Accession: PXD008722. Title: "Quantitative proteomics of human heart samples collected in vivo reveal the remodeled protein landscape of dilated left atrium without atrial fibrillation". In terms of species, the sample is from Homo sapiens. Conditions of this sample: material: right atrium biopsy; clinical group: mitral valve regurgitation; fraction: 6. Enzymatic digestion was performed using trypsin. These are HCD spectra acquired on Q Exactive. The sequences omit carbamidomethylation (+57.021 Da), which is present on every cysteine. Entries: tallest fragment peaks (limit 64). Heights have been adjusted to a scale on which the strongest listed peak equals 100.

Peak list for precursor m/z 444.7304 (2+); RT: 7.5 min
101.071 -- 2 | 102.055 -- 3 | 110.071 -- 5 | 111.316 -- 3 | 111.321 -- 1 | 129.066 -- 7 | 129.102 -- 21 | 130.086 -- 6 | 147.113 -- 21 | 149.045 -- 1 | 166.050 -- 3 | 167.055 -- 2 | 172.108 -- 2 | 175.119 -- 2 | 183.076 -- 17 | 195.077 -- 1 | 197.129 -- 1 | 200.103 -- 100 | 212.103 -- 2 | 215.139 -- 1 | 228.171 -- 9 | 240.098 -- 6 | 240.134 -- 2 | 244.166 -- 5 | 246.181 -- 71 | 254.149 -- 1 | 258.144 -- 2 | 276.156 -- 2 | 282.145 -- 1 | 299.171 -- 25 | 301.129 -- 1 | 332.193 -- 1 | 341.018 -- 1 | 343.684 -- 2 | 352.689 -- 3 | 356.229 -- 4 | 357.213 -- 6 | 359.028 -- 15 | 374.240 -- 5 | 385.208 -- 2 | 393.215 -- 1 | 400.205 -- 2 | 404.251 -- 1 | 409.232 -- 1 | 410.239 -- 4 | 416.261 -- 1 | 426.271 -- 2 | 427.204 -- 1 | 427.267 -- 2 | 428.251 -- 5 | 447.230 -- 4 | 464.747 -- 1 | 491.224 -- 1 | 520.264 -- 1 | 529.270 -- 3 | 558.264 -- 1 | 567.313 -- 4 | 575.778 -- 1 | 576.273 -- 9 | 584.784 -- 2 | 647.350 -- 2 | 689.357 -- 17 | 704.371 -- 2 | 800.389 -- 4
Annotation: 175.119 y1, 447.230 y4, 576.273 y5, 689.357 y6, 200.103 b2, 558.264 y5-18, 183.076 b2-17, 101.071 a1, 172.108 a2, 385.208 internal ALEA, 102.055 imm. E
Putative peptide: QALEASNR (40%); or AQLENASR (25%)
The evidence is split between these peptides.
Measured neutral mass: 887.446 Da